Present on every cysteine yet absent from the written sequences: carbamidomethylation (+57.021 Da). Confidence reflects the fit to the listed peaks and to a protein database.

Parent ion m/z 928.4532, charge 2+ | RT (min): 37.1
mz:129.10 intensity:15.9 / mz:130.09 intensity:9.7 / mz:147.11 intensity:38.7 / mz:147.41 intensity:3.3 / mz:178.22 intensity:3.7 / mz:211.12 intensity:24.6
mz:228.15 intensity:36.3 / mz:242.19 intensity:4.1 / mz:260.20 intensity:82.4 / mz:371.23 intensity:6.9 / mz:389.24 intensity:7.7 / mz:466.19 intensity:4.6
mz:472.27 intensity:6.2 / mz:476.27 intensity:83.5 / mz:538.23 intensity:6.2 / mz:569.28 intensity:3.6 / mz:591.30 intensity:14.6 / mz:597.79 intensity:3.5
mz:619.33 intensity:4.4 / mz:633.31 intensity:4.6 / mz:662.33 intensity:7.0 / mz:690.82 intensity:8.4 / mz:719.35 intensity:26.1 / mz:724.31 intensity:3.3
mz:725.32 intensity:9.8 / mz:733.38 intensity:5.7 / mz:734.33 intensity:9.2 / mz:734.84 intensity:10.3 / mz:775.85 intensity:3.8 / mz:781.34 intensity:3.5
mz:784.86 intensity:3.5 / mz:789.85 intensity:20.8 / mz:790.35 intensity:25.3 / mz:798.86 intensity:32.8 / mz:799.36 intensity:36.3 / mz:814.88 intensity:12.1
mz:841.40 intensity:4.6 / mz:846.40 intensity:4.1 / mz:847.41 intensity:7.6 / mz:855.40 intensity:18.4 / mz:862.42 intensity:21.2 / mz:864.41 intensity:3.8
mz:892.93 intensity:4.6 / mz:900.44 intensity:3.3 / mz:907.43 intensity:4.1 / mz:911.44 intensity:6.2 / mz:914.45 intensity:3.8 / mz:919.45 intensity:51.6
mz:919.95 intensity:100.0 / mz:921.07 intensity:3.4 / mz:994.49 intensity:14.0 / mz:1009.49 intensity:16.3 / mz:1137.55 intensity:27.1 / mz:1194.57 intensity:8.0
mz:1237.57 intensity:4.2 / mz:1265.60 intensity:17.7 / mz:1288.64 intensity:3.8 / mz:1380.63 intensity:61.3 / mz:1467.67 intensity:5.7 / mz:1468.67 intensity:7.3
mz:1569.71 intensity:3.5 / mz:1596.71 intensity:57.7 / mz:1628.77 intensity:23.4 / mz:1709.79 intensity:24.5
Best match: ARPFFNEFQGADSEIK (0.99)
Mods: none
Molecular formula: C84H122N22O26
Annotated peaks: 147.11 y_1+, 260.20 y_2+, 389.24 y_3+, 476.27 y_4+, 591.30 y_5+, 662.33 y_6+, 719.35 y_7+, 847.41 y_8+, 994.49 y_9+, 1237.57 y_11+, 1628.77 y_14+, 814.88 y_14++, 892.93 y_15++, 228.15 b_2+, 472.27 b_4+, 619.33 b_5+, 733.38 b_6+, 862.42 b_7+, 1009.49 b_8+, 1137.55 b_9+, 569.28 b_9++, 1194.57 b_10+, 597.79 b_10++, 1265.60 b_11+, 633.31 b_11++, 1380.63 b_12+, 690.82 b_12++, 1467.67 b_13+, 734.33 b_13++, 1596.71 b_14+, 798.86 b_14++, 1709.79 b_15+, 855.40 b_15++, 129.10 y_1-H2O+, 130.09 y_1-NH3+, 242.19 y_2-H2O+, 371.23 y_3-H2O+, 211.12 b_2-NH3+, 725.32 b_13-H2O++, 789.85 b_14-H2O++, 790.35 b_14-NH3++, 846.40 b_15-H2O++, 919.45 precursor-H2O++, 919.95 precursor-NH3++, 538.23 int. FFNE, 734.84 b_13++ M+1, 799.36 b_14++ M+1, 1468.67 b_13+ M+1

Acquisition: Experimental condition: run type: standard. MS2 fragmentation method: HCD. The peptides are synthetic standards.